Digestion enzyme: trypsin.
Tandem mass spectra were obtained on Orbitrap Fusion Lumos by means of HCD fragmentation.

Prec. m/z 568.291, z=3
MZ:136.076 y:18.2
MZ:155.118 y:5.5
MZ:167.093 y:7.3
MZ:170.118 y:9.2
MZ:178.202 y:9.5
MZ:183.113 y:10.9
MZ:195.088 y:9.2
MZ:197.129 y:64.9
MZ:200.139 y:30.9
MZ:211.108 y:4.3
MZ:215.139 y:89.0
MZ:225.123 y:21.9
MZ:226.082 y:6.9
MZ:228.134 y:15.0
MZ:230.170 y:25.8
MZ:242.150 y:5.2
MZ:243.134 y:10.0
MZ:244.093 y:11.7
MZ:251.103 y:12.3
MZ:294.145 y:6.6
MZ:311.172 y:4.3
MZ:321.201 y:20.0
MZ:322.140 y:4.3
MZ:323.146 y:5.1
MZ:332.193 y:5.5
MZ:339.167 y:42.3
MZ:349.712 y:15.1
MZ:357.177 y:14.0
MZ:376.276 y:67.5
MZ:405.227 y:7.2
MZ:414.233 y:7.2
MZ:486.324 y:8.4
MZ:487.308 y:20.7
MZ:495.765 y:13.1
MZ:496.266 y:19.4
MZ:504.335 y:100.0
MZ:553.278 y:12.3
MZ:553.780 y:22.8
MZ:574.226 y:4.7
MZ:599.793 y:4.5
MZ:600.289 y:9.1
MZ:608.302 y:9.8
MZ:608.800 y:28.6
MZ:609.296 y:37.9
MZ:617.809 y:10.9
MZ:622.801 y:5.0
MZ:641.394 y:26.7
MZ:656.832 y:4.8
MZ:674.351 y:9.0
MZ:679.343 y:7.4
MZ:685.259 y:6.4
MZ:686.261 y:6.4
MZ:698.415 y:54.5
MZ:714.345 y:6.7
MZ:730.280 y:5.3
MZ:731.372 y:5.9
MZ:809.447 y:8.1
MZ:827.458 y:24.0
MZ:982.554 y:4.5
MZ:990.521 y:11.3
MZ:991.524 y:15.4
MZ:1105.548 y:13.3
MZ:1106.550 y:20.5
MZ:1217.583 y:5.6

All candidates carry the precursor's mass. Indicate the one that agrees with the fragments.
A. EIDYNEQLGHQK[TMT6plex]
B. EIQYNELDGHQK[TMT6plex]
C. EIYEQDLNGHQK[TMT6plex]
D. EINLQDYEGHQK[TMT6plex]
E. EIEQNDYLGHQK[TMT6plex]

D. Matched b and y ions per candidate: 7 for A, 7 for B, 7 for C, 14 for D and 7 for E.

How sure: confident, 99%
Ions assigned: 136.076 imm Y, 167.093 int GH-CO, 195.088 int GH, 200.139 int IN-CO, 215.139 a2, 225.123 b2-H2O, 228.134 int IN, 230.170 cleaved tag, 242.150 int LQ, 243.134 b2, 244.093 int QD, 321.201 y3(2+), 323.146 int GHQ, 339.167 b3-H2O, 349.712 y4(2+), 357.177 b3, 376.276 y1, 405.227 y5-H2O(2+), 414.233 y5(2+), 486.324 y2-H2O, 487.308 y2-NH3, 495.765 y6(2+), 504.335 y2, 553.278 y7(2+), 608.302 y8-H2O(2+), 608.800 y8-NH3(2+), 609.296 y8-NH3(2+)+i, 641.394 y3, 698.415 y4, 809.447 y5-H2O, 827.458 y5, 990.521 y6, 1105.548 y7